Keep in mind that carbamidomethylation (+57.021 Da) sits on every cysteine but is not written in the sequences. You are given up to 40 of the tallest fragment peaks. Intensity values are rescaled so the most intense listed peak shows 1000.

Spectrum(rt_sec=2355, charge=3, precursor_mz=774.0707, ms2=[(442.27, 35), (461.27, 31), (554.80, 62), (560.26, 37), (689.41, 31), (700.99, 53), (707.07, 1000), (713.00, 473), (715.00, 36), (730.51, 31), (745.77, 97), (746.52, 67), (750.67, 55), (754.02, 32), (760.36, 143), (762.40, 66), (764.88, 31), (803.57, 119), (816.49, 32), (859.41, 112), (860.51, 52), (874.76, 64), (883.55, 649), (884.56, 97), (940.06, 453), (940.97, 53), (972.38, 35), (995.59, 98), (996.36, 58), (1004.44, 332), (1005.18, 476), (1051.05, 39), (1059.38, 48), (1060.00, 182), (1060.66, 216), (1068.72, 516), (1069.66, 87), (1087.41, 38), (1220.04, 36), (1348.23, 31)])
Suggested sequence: AIQELCDFQDKIVAEVGKEK (confidence 0.99)
Formula: C101H166N26O34S | Calculated mass: 2319.1780 Da | Mass error: +5.3 ppm | Organism: Trichococcus patagoniensis | Observed mass: 2319.190 Da
What each peak is: y4+ (461.27); y5+ (560.26); y6+ (689.41); y7+ (760.36); y8+ (859.41); y9+ (972.38); y13++ (745.77); y14++ (803.57); y15++ (883.55); y16++ (940.06); y17++ (1004.44); y18++ (1068.72); y18+++ (713.00); y19+++ (750.67); b4+ (442.27); b14++ (816.49); y17-H2O++ (995.59); y18-NH3++ or y18-H2O++ (1060.00); y8+ 13C (860.51)

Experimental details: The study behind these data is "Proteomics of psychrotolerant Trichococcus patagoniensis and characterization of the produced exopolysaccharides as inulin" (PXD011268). The sample derives from Trichococcus patagoniensis. The sample: strain: DSM 18806T; material: cells; treatment: growth at 0 °C; extract: French press lysate, in-gel tryptic digest; fraction: gel slice b. Protease: trypsin. Which instrument and fragmentation? LTQ Orbitrap and CID. Fragment m/z values are accurate only to about 0.5.